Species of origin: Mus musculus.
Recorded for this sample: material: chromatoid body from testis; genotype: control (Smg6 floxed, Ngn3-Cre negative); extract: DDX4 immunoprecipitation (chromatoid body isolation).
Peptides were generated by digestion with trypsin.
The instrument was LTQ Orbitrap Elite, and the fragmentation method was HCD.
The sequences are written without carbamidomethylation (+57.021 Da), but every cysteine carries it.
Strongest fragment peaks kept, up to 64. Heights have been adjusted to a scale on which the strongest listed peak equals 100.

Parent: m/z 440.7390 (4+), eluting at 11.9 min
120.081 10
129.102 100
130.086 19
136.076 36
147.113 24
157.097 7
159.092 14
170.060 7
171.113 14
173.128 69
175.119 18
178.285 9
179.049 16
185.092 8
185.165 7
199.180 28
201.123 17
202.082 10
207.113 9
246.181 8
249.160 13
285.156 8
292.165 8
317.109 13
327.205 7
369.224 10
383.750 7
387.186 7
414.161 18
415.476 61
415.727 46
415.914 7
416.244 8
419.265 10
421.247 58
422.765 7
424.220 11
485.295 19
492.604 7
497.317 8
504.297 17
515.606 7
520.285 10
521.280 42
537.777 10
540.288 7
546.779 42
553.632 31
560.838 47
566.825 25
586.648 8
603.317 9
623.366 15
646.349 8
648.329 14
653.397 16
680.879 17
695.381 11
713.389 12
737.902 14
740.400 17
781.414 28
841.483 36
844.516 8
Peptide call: TPSNDLYKPLRAEGAK
Confidence: very strong
Mods: none | Monoisotopic mass: 1758.9264 Da | Matched intensity: 53% | Cleavages seen: 9 of 15 | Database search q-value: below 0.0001 | Source protein: Programmed cell death 6-interacting protein (Pdcd6ip, Q9WU78) | Species: Mus musculus | Observed mass: 1758.927 Da
Annotation: y1-H2O = 129.102, y1-NH3 = 130.086, immonium Y = 136.076, y1 = 147.113, a2 = 171.113, y2-NH3 = 201.123, int. SND = 317.109, y4-NH3 = 387.186, int. PSND = 414.161, y15++++ = 415.476, y15++++ 13C = 415.727, y11+++ = 415.914, y8++ = 421.247, y9++ = 485.295, y14+++ = 521.280, y15+++ = 553.632, y10++ = 566.825, y11++ = 623.366, y12++ = 680.879, y13++ = 737.902, y14++ = 781.414, y8 = 841.483